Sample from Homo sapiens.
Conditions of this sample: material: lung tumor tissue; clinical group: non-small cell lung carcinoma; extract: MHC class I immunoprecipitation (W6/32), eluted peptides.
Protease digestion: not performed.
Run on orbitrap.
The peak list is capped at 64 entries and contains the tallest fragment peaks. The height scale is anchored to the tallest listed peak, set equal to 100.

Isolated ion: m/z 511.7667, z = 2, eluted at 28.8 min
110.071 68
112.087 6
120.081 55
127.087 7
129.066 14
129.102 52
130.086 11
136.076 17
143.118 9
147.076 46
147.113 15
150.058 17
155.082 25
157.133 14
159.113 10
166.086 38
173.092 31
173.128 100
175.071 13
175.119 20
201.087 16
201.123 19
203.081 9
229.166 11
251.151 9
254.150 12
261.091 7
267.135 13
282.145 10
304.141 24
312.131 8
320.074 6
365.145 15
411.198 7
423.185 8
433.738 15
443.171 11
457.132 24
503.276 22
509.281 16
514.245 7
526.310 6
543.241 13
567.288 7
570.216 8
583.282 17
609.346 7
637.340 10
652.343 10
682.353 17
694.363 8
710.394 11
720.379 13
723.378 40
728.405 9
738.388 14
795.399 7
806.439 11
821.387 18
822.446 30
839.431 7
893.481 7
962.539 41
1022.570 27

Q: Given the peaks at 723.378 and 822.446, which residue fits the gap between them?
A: The residue mass of valine (V) is 99.068, which matches the gap of 99.068.

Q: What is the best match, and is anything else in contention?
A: EAVARQTTF (99%)

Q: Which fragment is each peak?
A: imm. F (120.081) | y6 (723.378) | y1 (166.086) | a2 (173.092) | y7 (822.446) | b2 (201.087) | b5-18 (509.281) | b7-18 (738.388) | y2 (267.135) | b6-18 (637.340) | y5 (652.343) | b3-18 (282.145) | y8 (893.481) | b8-18 (839.431) | imm. R-17 (112.087)

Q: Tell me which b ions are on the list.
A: b2.

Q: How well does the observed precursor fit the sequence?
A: The theoretical value, m/z 511.7669, yields a relative error of -0.4 ppm.